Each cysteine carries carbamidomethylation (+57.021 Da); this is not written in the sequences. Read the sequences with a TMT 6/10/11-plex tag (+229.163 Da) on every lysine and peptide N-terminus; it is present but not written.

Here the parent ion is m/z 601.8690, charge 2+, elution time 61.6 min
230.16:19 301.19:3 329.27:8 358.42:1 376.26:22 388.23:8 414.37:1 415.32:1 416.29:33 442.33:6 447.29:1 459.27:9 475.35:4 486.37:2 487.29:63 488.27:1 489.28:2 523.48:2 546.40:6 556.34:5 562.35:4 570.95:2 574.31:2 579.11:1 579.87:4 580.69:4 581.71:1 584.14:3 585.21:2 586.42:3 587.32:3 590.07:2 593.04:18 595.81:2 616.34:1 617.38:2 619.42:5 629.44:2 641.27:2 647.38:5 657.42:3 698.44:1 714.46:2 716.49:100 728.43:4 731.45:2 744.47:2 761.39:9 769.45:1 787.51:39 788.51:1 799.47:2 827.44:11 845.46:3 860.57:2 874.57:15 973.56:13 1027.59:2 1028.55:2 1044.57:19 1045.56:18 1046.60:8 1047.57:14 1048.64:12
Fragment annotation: {"376.26": "y1", "475.35": "y2", "562.35": "y3", "619.42": "y4", "716.49": "y5", "787.51": "y6", "416.29": "b1", "487.29": "b2", "641.27": "b4", "728.43": "b5", "827.44": "b6", "301.19": "y4-H2O²⁺", "388.23": "a1", "459.27": "a2", "556.34": "a3", "799.47": "a6", "593.04": "precursor-H2O²⁺", "488.27": "b2 isotope", "788.51": "y6 isotope"}
Possible sequences:
1. WAPGSVK: 99%
Chemical formula: C51[13C]8H93N11[15N]2O13; Monoisotopic mass: 1201.7225 Da; Error: +0.8 ppm; Intensity explained: 61%; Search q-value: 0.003; Protein: Large ribosomal subunit protein mL66 (MRPS18A, Q9NVS2); Protein positions: 154-160; Species: Homo sapiens; Neutral mass: 1201.723 Da

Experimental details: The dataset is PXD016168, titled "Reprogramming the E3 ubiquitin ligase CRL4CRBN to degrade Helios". The sample comes from Homo sapiens. Sample details: run type: fraction series; strain: Jurkat; material: cells; health: T-cell acute lymphoblastic leukemia cell line; time: 4 hours; tmt channels: vehicle (DMSO) x3, ALV1 1 µM, ALV2 1 µM; fraction: 1. The protein sample was treated with trypsin for digestion. Setup: Orbitrap Fusion Lumos, CID. Fragment m/z values are accurate only to about 0.5.